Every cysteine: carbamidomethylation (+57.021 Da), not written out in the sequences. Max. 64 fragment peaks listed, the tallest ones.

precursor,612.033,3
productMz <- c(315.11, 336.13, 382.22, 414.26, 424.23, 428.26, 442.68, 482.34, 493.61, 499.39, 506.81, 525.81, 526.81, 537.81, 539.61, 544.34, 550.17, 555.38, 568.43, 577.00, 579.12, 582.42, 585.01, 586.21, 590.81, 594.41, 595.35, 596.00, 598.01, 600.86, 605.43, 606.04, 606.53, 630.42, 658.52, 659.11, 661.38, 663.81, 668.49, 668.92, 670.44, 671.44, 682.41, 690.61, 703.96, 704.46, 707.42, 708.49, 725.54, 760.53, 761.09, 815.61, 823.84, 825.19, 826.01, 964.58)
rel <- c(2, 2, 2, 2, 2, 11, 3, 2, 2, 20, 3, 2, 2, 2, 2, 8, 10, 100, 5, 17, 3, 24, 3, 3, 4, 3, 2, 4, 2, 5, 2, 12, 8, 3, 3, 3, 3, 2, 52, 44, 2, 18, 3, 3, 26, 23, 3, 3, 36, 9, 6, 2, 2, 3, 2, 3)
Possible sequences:
#1 VSQLALLPQGRPEAAKR, probability 0.99
Calculated mass: 1833.0585 Da
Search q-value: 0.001
Order not fixed by the main ion series: V1-S2, Q9-R11, P12-R17
What each peak is:
671.44: y6
506.81: y9^2
555.38: y10^2
668.49: y12^2
703.96: y13^2
760.53: y14^2
550.17: y15^3
315.11: b3
428.26: b4
499.39: b5
725.54: b7
582.42: b11^2
482.34: b5-NH3
594.41: b6-H2O
606.04: parent-H2O^3

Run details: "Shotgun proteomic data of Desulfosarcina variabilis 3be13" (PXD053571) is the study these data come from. Material from Desulfosarcina variabilis str. Montpellier was analysed. Desulfosarcina variabilis 3be13, a sulfate-reducing bacterium, was grown on different organic substrates and analysed by shotgun proteomics. The design compares protein abundance across substrate adaptation conditions with biological replicates. Experimental condition: strain: 3be13; material: cell pellet. The digesting enzyme was trypsin. For these measurements the instrument was Bruker Daltonics amaZon series. MS2 resolution: low (0.5 m/z tolerance).